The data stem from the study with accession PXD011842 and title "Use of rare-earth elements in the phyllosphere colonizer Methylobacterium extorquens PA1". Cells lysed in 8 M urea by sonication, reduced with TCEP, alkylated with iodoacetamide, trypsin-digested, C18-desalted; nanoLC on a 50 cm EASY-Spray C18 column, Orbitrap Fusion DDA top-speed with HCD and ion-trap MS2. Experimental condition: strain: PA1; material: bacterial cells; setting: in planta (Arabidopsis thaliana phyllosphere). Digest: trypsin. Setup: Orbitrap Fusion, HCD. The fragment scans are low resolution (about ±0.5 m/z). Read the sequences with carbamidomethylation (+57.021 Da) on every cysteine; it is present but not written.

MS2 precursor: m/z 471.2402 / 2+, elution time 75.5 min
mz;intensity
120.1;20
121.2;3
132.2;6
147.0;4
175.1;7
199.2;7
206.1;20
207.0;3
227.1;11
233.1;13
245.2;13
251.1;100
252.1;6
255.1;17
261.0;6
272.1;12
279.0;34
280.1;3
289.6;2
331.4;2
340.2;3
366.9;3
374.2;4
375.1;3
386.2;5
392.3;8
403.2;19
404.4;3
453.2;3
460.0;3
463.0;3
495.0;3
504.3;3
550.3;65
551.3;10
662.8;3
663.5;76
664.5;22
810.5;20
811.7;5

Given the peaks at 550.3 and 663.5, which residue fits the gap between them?
The separation is 113.2, consistent with leucine or isoleucine (L/I) at residue mass 113.1.

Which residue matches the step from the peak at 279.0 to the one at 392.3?
The distance between the peaks is 113.3, which fits the residue mass of leucine or isoleucine (L/I), 113.1.

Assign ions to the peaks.
175.1 y1 +R, 272.1 y2 +P, 403.2 y3 +M, 550.3 y4 +F, 663.5 y5 +L, 810.5 y6 +F, 279.0 b2 +MF, 392.3 b3 +L, 255.1 y2-NH3, 386.2 y3-NH3, 261.0 b2-H2O, 374.2 b3-H2O, 251.1 a2, 120.1 Imm-F, 551.3 y4 iso1, 664.5 y5 iso1, 811.7 y6 iso1

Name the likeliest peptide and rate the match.
MFLFMPR (almost certain)

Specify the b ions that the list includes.
b2 and b3.

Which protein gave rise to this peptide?
Major royal jelly protein (KEC54_03380, A0AAX3WJH3), residues 63 to 69 (shared; other genes: 1).

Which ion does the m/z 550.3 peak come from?
The ion observed at m/z 550.3 is y4. It represents the last 4 residues (FMPR), charge 1+.

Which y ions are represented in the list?
y1, y2, y3, y4, y5 and y6.